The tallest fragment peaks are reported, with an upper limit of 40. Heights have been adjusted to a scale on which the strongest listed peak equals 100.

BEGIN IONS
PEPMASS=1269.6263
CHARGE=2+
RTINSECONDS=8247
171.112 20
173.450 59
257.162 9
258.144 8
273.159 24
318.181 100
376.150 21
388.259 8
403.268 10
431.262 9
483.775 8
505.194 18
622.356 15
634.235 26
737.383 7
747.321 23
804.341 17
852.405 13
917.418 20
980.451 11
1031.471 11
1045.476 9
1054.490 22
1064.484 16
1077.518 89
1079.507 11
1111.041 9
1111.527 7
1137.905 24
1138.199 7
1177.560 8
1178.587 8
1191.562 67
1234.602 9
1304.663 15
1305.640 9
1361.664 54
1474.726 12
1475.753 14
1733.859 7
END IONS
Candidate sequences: {"AVFLPYDEELGINPQDDSFLQK": "99%"}
Molecular formula: C116H172N26O38
Calculated mass: 2537.2326 Da
Precursor mass error: +2.2 ppm
Matched intensity: 73%
Bonds covered: 13 of 21
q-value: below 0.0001
From protein: Glycosyl hydrolase family 65 central catalytic domain protein (CLOSTASPAR_01595, C0CX74)
Observed mass: 2537.238 Da
Residues the ladder does not order: A1-V2, P5-E9, S18-F19, L20-K22
Labelled peaks:
* 171.112 = b2
* 257.162 = y2-H2O
* 258.144 = y2-NH3
* 318.181 = b3
* 376.150 = internal PYD
* 388.259 = y3
* 403.268 = a4
* 431.262 = b4
* 505.194 = internal PYDE
* 622.356 = y5
* 634.235 = internal PYDEE
* 737.383 = y6
* 747.321 = internal PYDEEL
* 852.405 = y7
* 980.451 = y8
* 1045.476 = y18-H2O++
* 1054.490 = y18++
* 1064.484 = b9
* 1077.518 = y9
* 1111.041 = y19++
* 1177.560 = b10
* 1191.562 = y10
* 1234.602 = b11
* 1304.663 = y11
* 1361.664 = y12
* 1474.726 = y13

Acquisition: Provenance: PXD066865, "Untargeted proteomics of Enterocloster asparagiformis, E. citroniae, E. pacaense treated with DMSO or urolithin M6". Sample conditions: material: cell lysate; treatment: vehicle (DMSO); time: 4 h. Protease used: trypsin. The peptides were measured on Orbitrap Fusion.